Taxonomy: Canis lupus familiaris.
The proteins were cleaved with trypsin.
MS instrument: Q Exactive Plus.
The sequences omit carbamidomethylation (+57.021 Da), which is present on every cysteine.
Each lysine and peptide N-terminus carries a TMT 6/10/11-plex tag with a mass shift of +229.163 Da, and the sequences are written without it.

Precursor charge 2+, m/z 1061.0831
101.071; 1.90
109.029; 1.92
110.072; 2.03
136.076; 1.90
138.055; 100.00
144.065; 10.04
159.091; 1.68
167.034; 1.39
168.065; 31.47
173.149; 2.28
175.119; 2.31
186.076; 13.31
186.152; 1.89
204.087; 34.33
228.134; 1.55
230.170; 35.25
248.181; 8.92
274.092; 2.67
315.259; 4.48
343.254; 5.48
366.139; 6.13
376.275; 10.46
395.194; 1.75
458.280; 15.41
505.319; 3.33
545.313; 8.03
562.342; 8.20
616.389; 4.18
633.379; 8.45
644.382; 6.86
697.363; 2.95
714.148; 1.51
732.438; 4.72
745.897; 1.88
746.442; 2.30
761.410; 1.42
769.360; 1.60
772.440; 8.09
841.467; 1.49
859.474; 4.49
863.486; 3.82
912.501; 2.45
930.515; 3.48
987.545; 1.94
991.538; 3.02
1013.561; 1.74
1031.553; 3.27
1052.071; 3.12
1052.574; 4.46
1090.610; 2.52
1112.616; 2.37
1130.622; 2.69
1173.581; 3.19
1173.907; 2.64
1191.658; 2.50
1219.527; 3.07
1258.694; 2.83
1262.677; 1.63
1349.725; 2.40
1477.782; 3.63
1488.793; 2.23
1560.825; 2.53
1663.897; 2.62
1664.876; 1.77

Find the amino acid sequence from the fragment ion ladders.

With m/z 1061.0831 and charge 2+, the precursor has a neutral mass of 2120.152 Da.

y ions in order from the C-terminus, measured from water plus a proton (19.018):
y1 376.275: +357.257 = K(+229.16)
y2 505.319: +129.044 = E
y3 562.342: +57.023 = G
y4 633.379: +71.037 = A
y5 732.438: +99.059 = V
y6 863.486: +131.048 = M
y7 991.538: +128.052 = Q
y8 1090.610: +99.072 = V
y9 1191.658: +101.048 = T
y10 1262.677: +71.019 = A
y11 1349.725: +87.048 = S
y12 1477.782: +128.057 = Q
y14 1663.897: +186.115 = a gap that may be S + V (this step gives no order)
From the final y ion to the whole peptide (MH+): 457.26 = a gap that may be D + L/I, or E + V, or M + P, or N + N, after taking off the terminal +229.16 (this step gives no order)

b series read N-terminus first; origin at a proton (1.007):
b1 343.254: +342.247 = L/I with the terminal +229.16
b2 458.280: +115.026 = D
b3 545.313: +87.033 = S
b4 644.382: +99.069 = V
b5 772.440: +128.058 = Q
b6 859.474: +87.034 = S
b7 930.515: +71.041 = A
b8 1031.553: +101.038 = T
b9 1130.622: +99.069 = V
b10 1258.694: +128.072 = Q
b12 1488.793: +230.099 = a gap that may be E + T, or M + V (this step gives no order)

So the match is IDSVQSATVQMVAGEK, and its mass works out to 2120.155 Da. The steps do not tell L from I, so the letters chosen there are not shown by the ladders.

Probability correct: 99%
Fragment matches: 101.071 -> imm. Q, 228.134 -> internal VAG, 230.170 -> intact tag, 315.259 -> a1, 343.254 -> b1, 376.275 -> y1, 458.280 -> b2, 505.319 -> y2, 545.313 -> b3, 562.342 -> y3, 616.389 -> a4, 633.379 -> y4, 644.382 -> b4, 732.438 -> y5, 772.440 -> b5, 841.467 -> b6-H2O, 859.474 -> b6, 863.486 -> y6, 912.501 -> b7-H2O, 930.515 -> b7, 991.538 -> y7, 1013.561 -> b8-H2O, 1031.553 -> b8, 1052.071 -> precursor-H2O 2+, 1052.574 -> precursor-NH3 2+, 1090.610 -> y8, 1112.616 -> b9-H2O, 1130.622 -> b9, 1191.658 -> y9, 1258.694 -> b10, 1262.677 -> y10, 1349.725 -> y11, 1477.782 -> y12, 1488.793 -> b12, 1663.897 -> y14